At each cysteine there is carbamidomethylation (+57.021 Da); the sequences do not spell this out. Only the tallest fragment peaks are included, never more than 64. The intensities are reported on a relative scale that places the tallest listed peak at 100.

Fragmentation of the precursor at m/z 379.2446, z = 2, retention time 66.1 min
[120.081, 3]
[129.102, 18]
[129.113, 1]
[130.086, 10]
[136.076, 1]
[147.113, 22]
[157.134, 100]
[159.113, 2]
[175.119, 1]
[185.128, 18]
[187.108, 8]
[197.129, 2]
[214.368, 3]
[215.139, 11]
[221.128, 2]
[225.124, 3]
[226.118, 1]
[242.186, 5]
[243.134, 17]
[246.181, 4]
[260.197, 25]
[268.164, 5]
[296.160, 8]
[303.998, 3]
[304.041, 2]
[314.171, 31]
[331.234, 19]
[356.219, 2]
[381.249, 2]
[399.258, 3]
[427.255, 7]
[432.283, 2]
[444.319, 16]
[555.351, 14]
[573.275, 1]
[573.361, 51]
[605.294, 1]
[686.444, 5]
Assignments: [(147.113, "y1"), (260.197, "y2"), (331.234, "y3"), (444.319, "y4"), (573.361, "y5"), (686.444, "y6"), (185.128, "b2"), (314.171, "b3"), (427.255, "b4"), (129.102, "y1-H2O"), (130.086, "y1-NH3"), (242.186, "y2-H2O"), (555.351, "y5-H2O"), (296.160, "b3-H2O"), (157.134, "a2"), (399.258, "a4"), (215.139, "int(IE-CO)"), (225.124, "int(IE-H2O)"), (243.134, "int(IE)"), (356.219, "int(IEL)")]
Sequence: AIELALK
Reliability: 0.99
Runners-up: none
Modified residues: none
Molecular formula: C35H64N8O10
Calculated mass: 756.4745 Da
Error: +0.1 ppm
Backbone bonds with an ion: 6 of 6
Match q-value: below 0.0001
From protein: Protein RecA (recA, A0AAI8ML62)
Protein's organism: Helicobacter cinaedi
Precursor neutral mass: 756.475 Da
Stretches of unproven order: none

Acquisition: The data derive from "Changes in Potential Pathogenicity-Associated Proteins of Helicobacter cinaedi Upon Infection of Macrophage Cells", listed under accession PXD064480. The analysed material came from Helicobacter cinaedi CCUG 18818 = ATCC BAA-847. Recorded for this sample: strain: ATCC BAA-847. For digestion, trypsin was used. Spectra from Q Exactive HF.